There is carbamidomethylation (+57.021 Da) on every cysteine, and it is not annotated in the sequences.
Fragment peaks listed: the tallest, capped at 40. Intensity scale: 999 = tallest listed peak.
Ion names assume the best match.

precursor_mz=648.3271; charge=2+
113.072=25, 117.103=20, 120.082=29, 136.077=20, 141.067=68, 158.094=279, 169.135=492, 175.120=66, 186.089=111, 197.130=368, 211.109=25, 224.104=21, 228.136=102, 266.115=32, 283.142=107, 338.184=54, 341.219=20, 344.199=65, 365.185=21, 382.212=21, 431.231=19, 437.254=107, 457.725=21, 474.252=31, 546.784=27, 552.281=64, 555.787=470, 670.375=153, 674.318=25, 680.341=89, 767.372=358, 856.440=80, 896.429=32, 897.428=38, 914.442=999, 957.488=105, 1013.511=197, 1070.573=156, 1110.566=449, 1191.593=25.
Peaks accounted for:
- Imm-F, 120.08
- Imm-Y, 136.08
- a2, 158.09
- PV-28 internal, 169.14
- y1, 175.12
- b2, 186.09
- PV internal, 197.13
- b3-17, 266.12
- b3, 283.14
- y2, 338.18
- PVF internal, 344.20
- b4-17, 365.19
- b4, 382.21
- PVFS internal, 431.23
- y3, 437.25
- y7(2+), 457.73
- y9-18(2+), 546.78
- y4, 552.28
- y9(2+), 555.79
- PVFSQD internal, 674.32
- y5, 680.34
- y6, 767.37
- y7-18, 896.43
- y7, 914.44
- y8, 1013.51
- y9, 1110.57
Match: NAPVFSQDVYR (very strong)
Modifications: none
Calculated mass: 1294.6306 Da
Share of listed intensity explained: 84%
Residues the ladder does not order: N1-A2

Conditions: The sample was prepared from Homo sapiens. Fragmentation by HCD.